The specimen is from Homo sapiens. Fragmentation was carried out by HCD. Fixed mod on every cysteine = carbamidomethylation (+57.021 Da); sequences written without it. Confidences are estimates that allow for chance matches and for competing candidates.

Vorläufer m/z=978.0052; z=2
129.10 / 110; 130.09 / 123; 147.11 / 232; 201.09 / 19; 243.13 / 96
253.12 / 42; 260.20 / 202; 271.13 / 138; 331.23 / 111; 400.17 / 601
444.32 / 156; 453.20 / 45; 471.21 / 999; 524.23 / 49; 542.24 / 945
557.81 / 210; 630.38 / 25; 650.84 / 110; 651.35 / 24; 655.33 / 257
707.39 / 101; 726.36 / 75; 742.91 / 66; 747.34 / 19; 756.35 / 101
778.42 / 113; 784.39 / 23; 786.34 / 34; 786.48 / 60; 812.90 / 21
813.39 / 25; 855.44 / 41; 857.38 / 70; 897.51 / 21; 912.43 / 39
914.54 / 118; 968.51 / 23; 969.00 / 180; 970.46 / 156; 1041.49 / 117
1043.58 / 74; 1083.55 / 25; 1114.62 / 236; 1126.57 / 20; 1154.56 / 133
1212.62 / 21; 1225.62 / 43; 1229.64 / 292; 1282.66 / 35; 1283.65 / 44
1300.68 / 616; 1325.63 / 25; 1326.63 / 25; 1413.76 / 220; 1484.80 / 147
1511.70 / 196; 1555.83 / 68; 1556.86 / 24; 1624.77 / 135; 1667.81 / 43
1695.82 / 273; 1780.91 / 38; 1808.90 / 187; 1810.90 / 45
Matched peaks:
147.11	y1
260.20	y2
331.23	y3
444.32	y4
630.38	y6
786.48	y7
914.54	y8
1043.58	y9
1114.62	y10
557.81	y10²⁺
1229.64	y11
1300.68	y12
650.84	y12²⁺
1413.76	y13
707.39	y13²⁺
1484.80	y14
742.91	y14²⁺
912.43	b9
1041.49	b10
1325.63	b12
1511.70	b14
756.35	b14²⁺
1624.77	b15
812.90	b15²⁺
1695.82	b16
1808.90	b17
129.10	y1-H2O
130.09	y1-NH3
897.51	y8-NH3
1212.62	y11-NH3
1282.66	y12-H2O
1283.65	y12-NH3
855.44	y16-NH3²⁺
747.34	b14-H2O²⁺
1780.91	a17
969.00	precursor-H2O²⁺
201.09	internal-AE
243.13	internal-EL
813.39	b15²⁺+i
1326.63	b12+i
Putative IDs:
* N[Deamidated]LQNAIADAEQRGELALK (prob. 0.80)
* NLQN[Deamidated]AIADAEQRGELALK (prob. 0.05)
Localization is not certain.
Protein match: Keratin, type II cytoskeletal 5 (KRT5, P13647); Position in protein: 409-426; Precursor neutral mass: 1953.996 Da